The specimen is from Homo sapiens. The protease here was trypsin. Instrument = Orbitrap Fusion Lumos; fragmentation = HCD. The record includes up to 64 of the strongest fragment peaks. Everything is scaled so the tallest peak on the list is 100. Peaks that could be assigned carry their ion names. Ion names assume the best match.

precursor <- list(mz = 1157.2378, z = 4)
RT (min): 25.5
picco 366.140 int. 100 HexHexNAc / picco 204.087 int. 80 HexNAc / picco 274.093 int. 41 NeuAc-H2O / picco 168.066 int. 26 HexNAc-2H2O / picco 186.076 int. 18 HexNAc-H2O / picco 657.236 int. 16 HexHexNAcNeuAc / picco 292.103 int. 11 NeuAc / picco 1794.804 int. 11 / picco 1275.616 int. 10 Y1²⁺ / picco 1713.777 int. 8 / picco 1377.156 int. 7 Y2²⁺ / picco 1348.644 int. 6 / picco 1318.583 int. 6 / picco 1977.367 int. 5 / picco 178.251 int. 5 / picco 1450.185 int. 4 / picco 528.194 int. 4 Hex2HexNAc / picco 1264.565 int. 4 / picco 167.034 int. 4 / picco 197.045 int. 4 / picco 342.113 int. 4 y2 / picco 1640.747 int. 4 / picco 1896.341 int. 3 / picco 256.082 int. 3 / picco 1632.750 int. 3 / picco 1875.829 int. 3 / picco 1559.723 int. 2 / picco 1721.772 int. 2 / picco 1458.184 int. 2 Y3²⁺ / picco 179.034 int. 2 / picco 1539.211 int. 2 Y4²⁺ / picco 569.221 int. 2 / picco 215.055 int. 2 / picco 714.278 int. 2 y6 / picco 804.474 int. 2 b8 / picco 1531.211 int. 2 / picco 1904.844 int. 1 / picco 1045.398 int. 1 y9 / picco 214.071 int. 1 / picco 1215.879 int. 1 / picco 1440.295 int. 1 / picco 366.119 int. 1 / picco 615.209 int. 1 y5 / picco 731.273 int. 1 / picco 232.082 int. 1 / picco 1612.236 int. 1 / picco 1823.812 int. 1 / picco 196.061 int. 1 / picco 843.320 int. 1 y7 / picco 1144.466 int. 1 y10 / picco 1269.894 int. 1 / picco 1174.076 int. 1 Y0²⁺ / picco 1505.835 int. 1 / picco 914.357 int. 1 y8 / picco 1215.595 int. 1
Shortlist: {"LAGKPTHVNVSVVMAEVDGTC[+57.0215]Y with an N-glycan of about 2279 Da, composition not settled": 0.90}
Observed mass: 4624.922 Da